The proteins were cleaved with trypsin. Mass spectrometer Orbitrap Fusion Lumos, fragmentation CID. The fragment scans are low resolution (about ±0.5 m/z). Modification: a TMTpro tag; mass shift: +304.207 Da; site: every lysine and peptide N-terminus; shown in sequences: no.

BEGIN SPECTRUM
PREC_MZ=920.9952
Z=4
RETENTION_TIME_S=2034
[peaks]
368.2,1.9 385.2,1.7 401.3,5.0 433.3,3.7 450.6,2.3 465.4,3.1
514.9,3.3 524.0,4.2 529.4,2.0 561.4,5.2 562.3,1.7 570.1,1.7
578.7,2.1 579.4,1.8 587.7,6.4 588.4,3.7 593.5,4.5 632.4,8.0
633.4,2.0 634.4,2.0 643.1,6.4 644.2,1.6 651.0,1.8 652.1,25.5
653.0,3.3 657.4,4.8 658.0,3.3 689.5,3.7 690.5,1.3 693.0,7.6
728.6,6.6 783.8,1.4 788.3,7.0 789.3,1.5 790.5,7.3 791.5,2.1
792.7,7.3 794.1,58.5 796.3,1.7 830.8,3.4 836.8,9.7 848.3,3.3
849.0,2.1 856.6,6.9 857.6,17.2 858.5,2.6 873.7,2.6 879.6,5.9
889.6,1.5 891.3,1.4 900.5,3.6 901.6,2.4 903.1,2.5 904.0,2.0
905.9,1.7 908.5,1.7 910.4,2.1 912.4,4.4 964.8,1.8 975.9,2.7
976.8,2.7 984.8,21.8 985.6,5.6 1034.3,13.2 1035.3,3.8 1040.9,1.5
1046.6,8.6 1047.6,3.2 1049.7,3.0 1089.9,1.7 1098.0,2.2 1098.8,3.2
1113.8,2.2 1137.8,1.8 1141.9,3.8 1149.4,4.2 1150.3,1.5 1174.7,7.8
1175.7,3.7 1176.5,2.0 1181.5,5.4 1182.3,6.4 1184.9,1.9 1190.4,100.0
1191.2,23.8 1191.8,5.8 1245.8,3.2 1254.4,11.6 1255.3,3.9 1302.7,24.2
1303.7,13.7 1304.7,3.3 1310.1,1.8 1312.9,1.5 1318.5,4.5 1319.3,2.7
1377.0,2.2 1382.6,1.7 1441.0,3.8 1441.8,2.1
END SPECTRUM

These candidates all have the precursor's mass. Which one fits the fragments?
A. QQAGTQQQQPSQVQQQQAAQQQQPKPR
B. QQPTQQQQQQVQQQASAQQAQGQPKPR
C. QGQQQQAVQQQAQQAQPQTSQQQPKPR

A, which is QQAGTQQQQPSQVQQQQAAQQQQPKPR. b and y ions with a match: 30 for A, 12 for B and 11 for C.

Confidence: firm
Assignments: {"y14 2+": 984.8, "y15 2+": 1034.3, "y17 2+": 1141.9, "y18 2+": 1190.4, "y18 3+": 794.1, "y19 2+": 1254.4, "y19 3+": 836.8, "b1": 433.3, "b2": 561.4, "b3": 632.4, "b4": 689.5, "b5": 790.5, "b7": 1046.6, "b8": 1174.7, "b9": 1302.7, "b9 2+": 652.1, "b13 2+": 857.6, "b6-H2O": 900.5, "b2 M+1": 562.3, "b3 M+1": 633.4, "b4 M+1": 690.5, "b5 M+1": 791.5, "b7 M+1": 1047.6, "b9 M+1": 1303.7}